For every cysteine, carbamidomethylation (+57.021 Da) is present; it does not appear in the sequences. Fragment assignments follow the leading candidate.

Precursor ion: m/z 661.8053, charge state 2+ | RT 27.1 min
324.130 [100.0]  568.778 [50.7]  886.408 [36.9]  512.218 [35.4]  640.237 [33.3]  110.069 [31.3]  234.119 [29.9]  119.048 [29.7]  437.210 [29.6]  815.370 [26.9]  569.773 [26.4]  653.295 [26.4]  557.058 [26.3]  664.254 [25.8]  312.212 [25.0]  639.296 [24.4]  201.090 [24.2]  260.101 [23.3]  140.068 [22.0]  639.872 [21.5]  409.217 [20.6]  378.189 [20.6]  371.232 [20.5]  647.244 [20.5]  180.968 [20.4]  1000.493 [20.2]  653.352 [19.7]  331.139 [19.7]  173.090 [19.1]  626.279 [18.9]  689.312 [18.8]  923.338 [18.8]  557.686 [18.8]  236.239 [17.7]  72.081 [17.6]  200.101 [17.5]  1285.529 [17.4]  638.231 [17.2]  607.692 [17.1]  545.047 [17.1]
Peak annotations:
815.37 → y6
886.41 → y7
568.78 → y9(2+)
626.28 → y10(2+)
324.13 → b3
437.21 → b4
409.22 → a4
653.30 → p-17(2+)
110.07 → imm H
Proposed sequence: ADHLAQYGYER [0.90]
Modified residues: none
Theoretical neutral mass: 1321.6051 Da
Precursor mass error: -6.8 ppm
Bonds covered: 5 of 10
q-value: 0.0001
Protein match: Sulfatase (yidJ, I3R1T9)
Residues whose order the peaks leave open: Q6-R11

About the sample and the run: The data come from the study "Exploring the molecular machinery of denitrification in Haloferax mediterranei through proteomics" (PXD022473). Sample species: Haloferax mediterranei ATCC 33500. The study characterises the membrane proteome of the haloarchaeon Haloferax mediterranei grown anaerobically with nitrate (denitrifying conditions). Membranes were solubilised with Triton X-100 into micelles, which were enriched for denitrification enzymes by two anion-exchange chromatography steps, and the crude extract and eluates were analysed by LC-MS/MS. Experimental condition: strain: R-4 (ATCC 33500); material: membrane fraction (detergent micelles); genotype: wild type; treatment: anaerobic with 50 mM nitrate (denitrifying); time: 6 days anaerobic incubation; medium: 20% salt water with 0.5% yeast extract; extract: Triton X-100 solubilised membrane proteins; method: reversed-phase peptide LC, positive ESI QTOF, Auto MS/MS. Enzyme used for proteolysis: trypsin. Fragmentation used: CID.